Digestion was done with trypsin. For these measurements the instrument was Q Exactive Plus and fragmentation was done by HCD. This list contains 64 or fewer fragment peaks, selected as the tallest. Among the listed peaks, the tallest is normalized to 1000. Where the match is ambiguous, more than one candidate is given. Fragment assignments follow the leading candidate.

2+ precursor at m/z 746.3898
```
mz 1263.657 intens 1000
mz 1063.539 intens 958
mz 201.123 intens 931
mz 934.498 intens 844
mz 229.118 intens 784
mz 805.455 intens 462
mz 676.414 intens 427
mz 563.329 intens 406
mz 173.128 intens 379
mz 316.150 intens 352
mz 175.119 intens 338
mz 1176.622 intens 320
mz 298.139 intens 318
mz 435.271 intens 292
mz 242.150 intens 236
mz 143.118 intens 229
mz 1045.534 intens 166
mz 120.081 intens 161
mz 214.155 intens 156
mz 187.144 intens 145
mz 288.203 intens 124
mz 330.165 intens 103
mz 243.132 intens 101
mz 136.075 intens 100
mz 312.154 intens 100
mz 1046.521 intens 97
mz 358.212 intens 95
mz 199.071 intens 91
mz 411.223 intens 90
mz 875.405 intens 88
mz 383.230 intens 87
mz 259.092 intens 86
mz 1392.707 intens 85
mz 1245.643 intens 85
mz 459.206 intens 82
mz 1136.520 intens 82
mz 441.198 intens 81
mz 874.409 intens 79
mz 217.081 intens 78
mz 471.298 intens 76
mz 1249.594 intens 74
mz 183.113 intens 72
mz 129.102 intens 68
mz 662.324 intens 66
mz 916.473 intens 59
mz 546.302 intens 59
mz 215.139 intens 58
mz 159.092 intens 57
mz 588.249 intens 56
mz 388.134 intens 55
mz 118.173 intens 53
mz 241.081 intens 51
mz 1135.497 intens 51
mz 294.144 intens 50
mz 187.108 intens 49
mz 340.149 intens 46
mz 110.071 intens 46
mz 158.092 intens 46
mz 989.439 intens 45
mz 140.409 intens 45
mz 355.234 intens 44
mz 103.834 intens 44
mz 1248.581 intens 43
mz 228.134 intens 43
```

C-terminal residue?
R, that is, arginine.

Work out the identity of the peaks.
* 175.119 = y1
* 288.203 = y2
* 435.271 = y3
* 563.329 = y4
* 676.414 = y5
* 805.455 = y6
* 934.498 = y7
* 1063.539 = y8
* 1176.622 = y9
* 1263.657 = y10
* 1392.707 = y11
* 229.118 = b2
* 316.150 = b3
* 158.092 = y1-17
* 546.302 = y4-17
* 1045.534 = y8-18
* 1046.521 = y8-17
* 1245.643 = y10-18
* 298.139 = b3-18
* 411.223 = b4-18
* 201.123 = a2
* 199.071 = ES-18 internal
* 214.155 = IQ-28 internal
* 215.139 = LE-28 internal
* 217.081 = ES internal
* 241.081 = EE-18 internal
* 242.150 = IQ internal
* 243.132 = LE internal
* 259.092 = EE internal
* 312.154 = ESL-18 internal
* 330.165 = ESL internal
* 388.134 = EEE internal
* 459.206 = ESLE internal
* 120.081 = imm. F

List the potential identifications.
VESLEEEIQFLR (confidence 0.99)

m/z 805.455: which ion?
m/z 805.455: y6, the last 6 residues (EIQFLR), charge 1+.

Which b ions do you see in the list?
b2 and b3.

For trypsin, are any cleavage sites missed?
No, none.

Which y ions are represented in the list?
y1, y2, y3, y4, y5, y6, y7, y8, y9, y10 and y11.